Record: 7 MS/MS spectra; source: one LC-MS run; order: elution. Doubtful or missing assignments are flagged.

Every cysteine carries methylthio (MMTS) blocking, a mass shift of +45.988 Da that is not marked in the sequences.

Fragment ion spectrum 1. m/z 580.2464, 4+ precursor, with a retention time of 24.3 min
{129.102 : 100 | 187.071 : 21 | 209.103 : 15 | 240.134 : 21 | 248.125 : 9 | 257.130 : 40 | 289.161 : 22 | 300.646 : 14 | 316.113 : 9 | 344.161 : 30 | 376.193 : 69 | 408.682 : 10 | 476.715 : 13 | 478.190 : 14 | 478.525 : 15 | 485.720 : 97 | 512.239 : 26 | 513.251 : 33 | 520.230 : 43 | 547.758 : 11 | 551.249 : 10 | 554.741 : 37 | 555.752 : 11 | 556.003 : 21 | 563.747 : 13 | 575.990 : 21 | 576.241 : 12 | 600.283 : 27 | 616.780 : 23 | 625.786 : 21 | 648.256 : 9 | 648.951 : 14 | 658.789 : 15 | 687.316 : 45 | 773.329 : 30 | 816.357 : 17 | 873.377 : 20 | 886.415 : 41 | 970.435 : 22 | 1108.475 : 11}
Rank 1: KEGEEAELHASS(ph)PGESSHSGGR
Reliability: very likely, 95%
Not ruled out: none
Ions assigned: y3 at 289.161, y4 at 376.193, y5 at 513.251, y5++ at 257.130, y6 at 600.283, y6++ at 300.646, y7 at 687.316, y7++ at 344.161, y8 at 816.357, y8++ at 408.682, y9 at 873.377, y10 at 970.435, y10++ at 485.720, y13++ at 648.256, y14+++ at 478.190, b7 at 773.329, b8 at 886.415, b9++ at 512.239, b10++ at 547.758, y5-H2O++ at 248.125, y10-H2O++ at 476.715, y11-H3PO4++ at 520.230, y12-H3PO4++ at 563.747, b2-H2O at 240.134, b12-H3PO4++ at 625.786, parent-H3PO4++++ at 555.752, parent-NH3++++ at 575.990, internal EG at 187.071, internal HA at 209.103, internal EGE at 316.113, y14+++ M+1 at 478.525, parent-H3PO4++++ M+1 at 556.003, parent-NH3++++ M+1 at 576.241

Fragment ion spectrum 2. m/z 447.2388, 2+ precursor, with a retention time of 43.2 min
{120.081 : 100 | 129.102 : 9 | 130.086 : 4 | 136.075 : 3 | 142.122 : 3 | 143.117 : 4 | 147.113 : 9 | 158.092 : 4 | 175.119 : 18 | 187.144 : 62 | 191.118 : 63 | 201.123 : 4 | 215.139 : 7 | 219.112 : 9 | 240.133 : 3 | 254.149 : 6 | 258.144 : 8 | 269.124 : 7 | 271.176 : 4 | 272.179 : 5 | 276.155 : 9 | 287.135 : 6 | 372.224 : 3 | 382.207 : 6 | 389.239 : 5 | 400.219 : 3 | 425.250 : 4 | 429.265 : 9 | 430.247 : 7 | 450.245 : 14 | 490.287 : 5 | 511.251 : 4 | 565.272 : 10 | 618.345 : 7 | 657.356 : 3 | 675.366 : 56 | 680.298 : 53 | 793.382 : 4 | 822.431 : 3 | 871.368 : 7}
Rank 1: AFGGATLEK
Reliability: near certain, 99%
Not ruled out: none
Ions assigned: y1 at 147.113, y2 at 276.155, y3 at 389.239, y4 at 490.287, y6 at 618.345, y7 at 675.366, y8 at 822.431, b2 at 219.112, y1-H2O at 129.102, y1-NH3 at 130.086, y2-H2O at 258.144, y7-H2O at 657.356, a2 at 191.118, internal TL-CO at 187.144, internal TL at 215.139, internal GGAT at 287.135, imm. F at 120.081

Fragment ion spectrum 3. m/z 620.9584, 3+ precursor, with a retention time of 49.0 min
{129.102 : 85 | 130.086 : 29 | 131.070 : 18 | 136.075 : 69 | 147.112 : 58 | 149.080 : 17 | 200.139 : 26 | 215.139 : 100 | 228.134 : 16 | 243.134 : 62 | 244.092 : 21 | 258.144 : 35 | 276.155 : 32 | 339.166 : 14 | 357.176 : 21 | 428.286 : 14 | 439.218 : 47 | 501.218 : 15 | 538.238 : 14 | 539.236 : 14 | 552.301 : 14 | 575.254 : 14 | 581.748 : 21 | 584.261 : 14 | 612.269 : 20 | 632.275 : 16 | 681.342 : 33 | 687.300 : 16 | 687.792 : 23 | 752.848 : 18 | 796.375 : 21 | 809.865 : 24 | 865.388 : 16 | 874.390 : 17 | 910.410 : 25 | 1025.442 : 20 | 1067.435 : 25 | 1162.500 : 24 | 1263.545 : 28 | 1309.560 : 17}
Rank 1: IENLQTHDNN(deam)EIYEK
Reliability: very likely, 90%
Not ruled out: IENLQTHDN(deam)NEIYEK (long shot, 5%)
The doubt is over which residue is modified.
Ions assigned under the best match: y1 at 147.112, y2 at 276.155, y3 at 439.218, y4 at 552.301, y5 at 681.342, y6 at 796.375, y7 at 910.410, y8 at 1025.442, y9 at 1162.500, y9++ at 581.748, y10 at 1263.545, y10++ at 632.275, y12++ at 752.848, y13++ at 809.865, y14++ at 874.390, b2 at 243.134, b3 at 357.176, b11 at 1309.560, y1-H2O at 129.102, y1-NH3 at 130.086, y2-H2O at 258.144, y11-H2O++ at 687.300, y11-NH3++ at 687.792, y14-H2O++ at 865.388, b3-H2O at 339.166, a2 at 215.139, internal NL-CO at 200.139, internal NL at 228.134, internal EN at 244.092, imm. Y at 136.075

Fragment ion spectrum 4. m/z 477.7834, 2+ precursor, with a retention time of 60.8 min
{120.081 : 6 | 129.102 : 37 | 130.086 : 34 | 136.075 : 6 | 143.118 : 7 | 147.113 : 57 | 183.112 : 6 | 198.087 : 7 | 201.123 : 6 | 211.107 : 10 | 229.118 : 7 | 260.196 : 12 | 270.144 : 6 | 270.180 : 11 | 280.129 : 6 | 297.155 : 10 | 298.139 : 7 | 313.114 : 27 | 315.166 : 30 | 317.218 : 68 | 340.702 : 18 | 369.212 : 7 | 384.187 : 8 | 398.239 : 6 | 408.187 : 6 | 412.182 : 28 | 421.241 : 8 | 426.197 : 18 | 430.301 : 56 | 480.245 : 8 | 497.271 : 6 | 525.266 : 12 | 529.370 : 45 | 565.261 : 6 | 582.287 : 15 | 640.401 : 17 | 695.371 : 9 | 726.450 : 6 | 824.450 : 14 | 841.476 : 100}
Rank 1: LDS(-h2o)QVIGLK
Reliability: likely, 80%
Not ruled out: LD(-h2o)SQVIGLK (long shot, 10%)
The doubt is over which residue is modified.
Ions assigned under the best match: y1 at 147.113, y2 at 260.196, y3 at 317.218, y4 at 430.301, y5 at 529.370, y7 at 726.450, y8 at 841.476, y8++ at 421.241, b2 at 229.118, b3 at 298.139, b4 at 426.197, b5 at 525.266, b7 at 695.371, y1-H2O at 129.102, y1-NH3 at 130.086, y6-NH3 at 640.401, y8-NH3 at 824.450, b2-H2O at 211.107, b3-H2O at 280.129, b4-H2O at 408.187, a2 at 201.123, a3 at 270.144, a5 at 497.271, internal S(-h2o)Q at 198.087, internal VIG at 270.180, internal S(-h2o)QV at 297.155, internal DS(-h2o)Q at 313.114, internal QVIG at 398.239, internal DS(-h2o)QV at 412.182

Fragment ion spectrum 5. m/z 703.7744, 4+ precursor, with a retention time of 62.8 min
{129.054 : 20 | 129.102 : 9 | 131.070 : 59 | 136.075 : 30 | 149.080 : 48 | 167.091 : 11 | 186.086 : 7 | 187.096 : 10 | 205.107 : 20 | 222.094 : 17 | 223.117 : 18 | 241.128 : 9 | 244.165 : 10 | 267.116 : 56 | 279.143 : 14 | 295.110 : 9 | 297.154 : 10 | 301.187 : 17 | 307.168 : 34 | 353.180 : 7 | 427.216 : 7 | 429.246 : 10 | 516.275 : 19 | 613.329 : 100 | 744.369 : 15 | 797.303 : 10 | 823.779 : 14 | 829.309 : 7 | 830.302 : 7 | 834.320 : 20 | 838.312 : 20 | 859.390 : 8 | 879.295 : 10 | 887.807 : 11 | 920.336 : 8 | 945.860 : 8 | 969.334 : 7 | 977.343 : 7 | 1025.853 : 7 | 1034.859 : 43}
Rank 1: MYQGGAGGAEGSAPSYSGGDDDMPSGAGPK with a calcium ion in place of two protons (+37.947 Da); the site is not settled
Reliability: toss-up, 40%
Not ruled out: another sequence or form (toss-up, 60%)
Ions assigned: y2 at 244.165, y3 at 301.187, y5 at 429.246, y6 at 516.275, y7 at 613.329, y7++ at 307.168, y8 at 744.369, y9 at 859.390, y17++ at 838.312, y20++ at 945.860, b2 at 295.110, y1-H2O at 129.102, y17-H2O++ at 829.309, a2 at 267.116, internal QG at 186.086, imm. Y at 136.075

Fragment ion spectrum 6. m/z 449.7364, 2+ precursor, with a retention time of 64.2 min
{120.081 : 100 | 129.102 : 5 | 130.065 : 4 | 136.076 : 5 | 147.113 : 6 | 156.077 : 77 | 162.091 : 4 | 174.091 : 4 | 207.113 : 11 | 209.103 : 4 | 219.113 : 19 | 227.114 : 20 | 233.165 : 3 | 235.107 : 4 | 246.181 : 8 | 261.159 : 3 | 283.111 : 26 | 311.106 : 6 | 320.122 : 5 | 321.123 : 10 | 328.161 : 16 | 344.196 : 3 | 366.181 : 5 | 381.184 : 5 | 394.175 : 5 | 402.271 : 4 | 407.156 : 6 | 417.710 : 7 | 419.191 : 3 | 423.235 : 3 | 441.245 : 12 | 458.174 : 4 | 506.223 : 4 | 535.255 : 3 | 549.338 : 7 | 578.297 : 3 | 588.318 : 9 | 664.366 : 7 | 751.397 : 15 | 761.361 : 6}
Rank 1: FSDFGVVK
Reliability: very likely, 95%
Not ruled out: none
Ions assigned: y1 at 147.113, y2 at 246.181, y4 at 402.271, y5 at 549.338, y6 at 664.366, y7 at 751.397, b2 at 235.107, y1-H2O at 129.102, a2 at 207.113, internal DFG at 320.122, internal SDFG at 407.156, internal DFGV at 419.191, imm. F at 120.081

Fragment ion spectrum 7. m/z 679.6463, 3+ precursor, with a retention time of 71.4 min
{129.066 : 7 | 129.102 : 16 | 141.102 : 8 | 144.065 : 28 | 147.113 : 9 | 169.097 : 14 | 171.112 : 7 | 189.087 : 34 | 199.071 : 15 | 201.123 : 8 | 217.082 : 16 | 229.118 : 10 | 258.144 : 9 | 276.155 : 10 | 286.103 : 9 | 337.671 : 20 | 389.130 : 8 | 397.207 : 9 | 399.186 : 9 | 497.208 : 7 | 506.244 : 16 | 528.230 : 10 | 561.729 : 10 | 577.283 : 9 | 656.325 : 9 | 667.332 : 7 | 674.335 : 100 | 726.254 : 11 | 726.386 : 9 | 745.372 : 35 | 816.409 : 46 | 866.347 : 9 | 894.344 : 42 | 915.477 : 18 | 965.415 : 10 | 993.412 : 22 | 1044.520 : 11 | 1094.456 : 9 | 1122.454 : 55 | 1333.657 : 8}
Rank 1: DTSGEDVPAVEVAAPATEEK with a sodium ion in place of a proton (+21.982 Da) (unlocalised)
Reliability: very likely, 90%
Not ruled out: none
Ions assigned: y1 at 147.113, y2 at 276.155, y4 at 506.244, y5 at 577.283, y6 at 674.335, y6++ at 337.671, y7 at 745.372, y8 at 816.409, y9 at 915.477, y10 at 1044.520, b2 at 217.082, b7 at 726.254, b9 at 894.344, b10 at 993.412, b11 at 1122.454, y1-H2O at 129.102, y2-H2O at 258.144, y6-H2O at 656.325, b2-H2O at 199.071, b3-H2O at 286.103, a2 at 189.087, a9 at 866.347, a10 at 965.415, a11 at 1094.456, internal PA-CO at 141.102, internal PA at 169.097, internal AV at 171.112, internal VE-CO at 201.123, internal VE at 229.118, internal PAVE at 397.207, internal PATE at 399.186, internal PATEE at 528.230

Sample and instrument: In terms of species, the sample is from Marchantia polymorpha. The digesting enzyme was trypsin. Mass spectrometer: Orbitrap Exploris 480. Fragmentation method: HCD.